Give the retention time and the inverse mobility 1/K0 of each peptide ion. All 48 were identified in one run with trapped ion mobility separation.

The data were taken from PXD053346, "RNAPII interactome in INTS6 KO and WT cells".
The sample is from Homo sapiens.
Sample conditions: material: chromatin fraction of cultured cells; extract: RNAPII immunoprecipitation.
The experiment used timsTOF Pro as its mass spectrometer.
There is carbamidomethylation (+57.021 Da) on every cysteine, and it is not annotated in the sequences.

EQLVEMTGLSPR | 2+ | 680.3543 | 26.2 min | 0.951
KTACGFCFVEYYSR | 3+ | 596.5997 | 27.2 min | 0.809
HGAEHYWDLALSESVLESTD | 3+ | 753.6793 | 35.4 min | 0.879
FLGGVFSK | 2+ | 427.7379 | 25.9 min | 0.766
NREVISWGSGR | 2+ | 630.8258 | 16.1 min | 0.898
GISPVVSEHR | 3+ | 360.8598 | 11.3 min | 0.705
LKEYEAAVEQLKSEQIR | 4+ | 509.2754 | 22.9 min | 0.781
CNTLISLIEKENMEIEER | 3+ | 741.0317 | 37.2 min | 0.878
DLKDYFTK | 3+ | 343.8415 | 22.7 min | 0.656
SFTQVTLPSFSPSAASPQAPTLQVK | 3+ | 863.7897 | 36.2 min | 0.971
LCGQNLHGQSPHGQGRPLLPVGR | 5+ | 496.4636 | 14.9 min | 0.852
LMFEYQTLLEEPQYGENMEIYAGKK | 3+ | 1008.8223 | 38.0 min | 1.043
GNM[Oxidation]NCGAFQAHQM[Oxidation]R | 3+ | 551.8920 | 7.8 min | 0.810
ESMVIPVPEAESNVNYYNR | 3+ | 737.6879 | 30.6 min | 0.914
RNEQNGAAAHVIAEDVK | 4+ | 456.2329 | 12.8 min | 0.723
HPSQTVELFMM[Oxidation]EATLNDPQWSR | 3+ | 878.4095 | 36.2 min | 0.968
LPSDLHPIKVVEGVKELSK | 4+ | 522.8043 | 24.8 min | 0.820
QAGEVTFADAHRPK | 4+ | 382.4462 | 11.6 min | 0.691
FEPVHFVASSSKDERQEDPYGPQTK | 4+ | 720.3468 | 18.6 min | 0.933
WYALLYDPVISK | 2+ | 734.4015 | 38.7 min | 0.991
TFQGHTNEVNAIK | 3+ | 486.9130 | 12.0 min | 0.755
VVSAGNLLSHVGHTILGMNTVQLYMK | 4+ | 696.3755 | 40.7 min | 0.937
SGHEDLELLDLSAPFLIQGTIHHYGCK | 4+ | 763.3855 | 39.4 min | 0.979
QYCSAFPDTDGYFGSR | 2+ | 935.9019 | 28.0 min | 1.075
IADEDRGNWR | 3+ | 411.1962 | 10.4 min | 0.709
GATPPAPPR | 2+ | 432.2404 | 9.7 min | 0.741
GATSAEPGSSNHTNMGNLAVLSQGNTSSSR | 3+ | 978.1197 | 20.5 min | 0.968
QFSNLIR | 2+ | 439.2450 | 25.1 min | 0.808
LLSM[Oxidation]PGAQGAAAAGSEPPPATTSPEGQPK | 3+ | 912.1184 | 18.2 min | 0.976
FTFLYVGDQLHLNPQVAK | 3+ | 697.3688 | 36.1 min | 0.931
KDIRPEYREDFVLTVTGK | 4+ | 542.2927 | 23.1 min | 0.829
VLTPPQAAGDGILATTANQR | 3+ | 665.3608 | 27.3 min | 0.917
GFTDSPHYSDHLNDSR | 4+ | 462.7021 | 13.8 min | 0.792
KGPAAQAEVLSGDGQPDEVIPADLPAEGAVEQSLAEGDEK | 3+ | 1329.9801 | 34.0 min | 1.169
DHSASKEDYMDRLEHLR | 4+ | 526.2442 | 19.7 min | 0.786
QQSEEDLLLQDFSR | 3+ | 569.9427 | 33.7 min | 0.833
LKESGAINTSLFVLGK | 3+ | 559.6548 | 29.7 min | 0.803
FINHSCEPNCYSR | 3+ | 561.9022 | 11.1 min | 0.800
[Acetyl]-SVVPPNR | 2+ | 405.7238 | 15.2 min | 0.791
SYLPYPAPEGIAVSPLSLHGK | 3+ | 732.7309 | 33.3 min | 0.987
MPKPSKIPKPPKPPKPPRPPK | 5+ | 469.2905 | 13.0 min | 0.781
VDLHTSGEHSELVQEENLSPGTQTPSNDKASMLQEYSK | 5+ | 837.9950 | 22.9 min | 0.992
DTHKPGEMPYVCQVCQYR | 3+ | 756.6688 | 20.2 min | 0.848
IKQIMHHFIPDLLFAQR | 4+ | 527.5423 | 30.6 min | 0.810
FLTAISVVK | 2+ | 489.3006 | 27.8 min | 0.808
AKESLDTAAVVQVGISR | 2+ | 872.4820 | 23.2 min | 1.060
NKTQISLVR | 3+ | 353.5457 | 12.7 min | 0.723
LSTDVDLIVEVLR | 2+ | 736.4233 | 42.7 min | 1.060